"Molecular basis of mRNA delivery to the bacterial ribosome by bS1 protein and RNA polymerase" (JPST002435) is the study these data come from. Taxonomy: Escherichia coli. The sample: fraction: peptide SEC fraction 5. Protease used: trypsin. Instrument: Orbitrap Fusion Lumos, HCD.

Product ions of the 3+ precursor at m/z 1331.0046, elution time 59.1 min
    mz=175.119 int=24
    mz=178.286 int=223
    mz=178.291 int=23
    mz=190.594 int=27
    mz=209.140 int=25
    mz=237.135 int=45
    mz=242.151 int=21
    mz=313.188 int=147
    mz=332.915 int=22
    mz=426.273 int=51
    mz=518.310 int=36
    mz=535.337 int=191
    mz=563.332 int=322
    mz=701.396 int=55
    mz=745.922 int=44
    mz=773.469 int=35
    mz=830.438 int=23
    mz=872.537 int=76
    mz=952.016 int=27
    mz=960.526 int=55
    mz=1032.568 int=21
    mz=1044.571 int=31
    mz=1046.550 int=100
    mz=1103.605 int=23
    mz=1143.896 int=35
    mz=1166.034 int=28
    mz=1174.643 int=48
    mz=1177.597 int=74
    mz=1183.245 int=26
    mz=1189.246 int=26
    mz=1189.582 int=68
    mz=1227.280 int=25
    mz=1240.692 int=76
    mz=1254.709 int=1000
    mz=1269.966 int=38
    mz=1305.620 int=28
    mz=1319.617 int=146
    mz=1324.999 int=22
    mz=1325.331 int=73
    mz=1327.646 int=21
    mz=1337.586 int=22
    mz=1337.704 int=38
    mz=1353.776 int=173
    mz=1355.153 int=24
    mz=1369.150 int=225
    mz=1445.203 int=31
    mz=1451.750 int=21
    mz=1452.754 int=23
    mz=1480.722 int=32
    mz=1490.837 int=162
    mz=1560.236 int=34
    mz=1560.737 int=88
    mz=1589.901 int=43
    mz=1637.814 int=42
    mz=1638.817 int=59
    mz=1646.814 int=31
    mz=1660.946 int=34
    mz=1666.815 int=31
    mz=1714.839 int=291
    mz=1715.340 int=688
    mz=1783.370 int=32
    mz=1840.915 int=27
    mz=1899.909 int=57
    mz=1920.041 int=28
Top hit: AIQLHPLVC[Carbamidomethyl]AAYNADFDGDQMAVHVPLTLEAQLE[Methyl]AR
Reliability: 80%
Peak labels: y1 = 175.119, y6 = 701.396, y7 = 830.438, y9 = 1044.571, y11 = 1254.709, y12 = 1353.776, y13 = 1490.837, y13(2+) = 745.922, y14 = 1589.901, y15 = 1660.946, y17 = 1920.041, y17(2+) = 960.526, y19(2+) = 1046.550, y21(2+) = 1177.597, y24(2+) = 1327.646, y28(2+) = 1560.236, y31(2+) = 1714.839, y32(2+) = 1783.370, b3 = 313.188, b4 = 426.273, b5 = 563.332, b7 = 773.469, b8 = 872.537, b9 = 1032.568, b10 = 1103.605, b11 = 1174.643, b12 = 1337.704, b13 = 1451.750, b15 = 1637.814, b17 = 1899.909, b21(2+) = 1166.034, b24(2+) = 1319.617, b25(2+) = 1369.150, y17-NH3(2+) = 952.016, a5 = 535.337, p-H2O(3+) = 1324.999, p-NH3(3+) = 1325.331, int(VH-CO) = 209.140, int(VH) = 237.135, int(IQ) = 242.151, b13 iso1 = 1452.754, y28(2+) iso1 = 1560.737, b15 iso1 = 1638.817, y31(2+) iso1 = 1715.340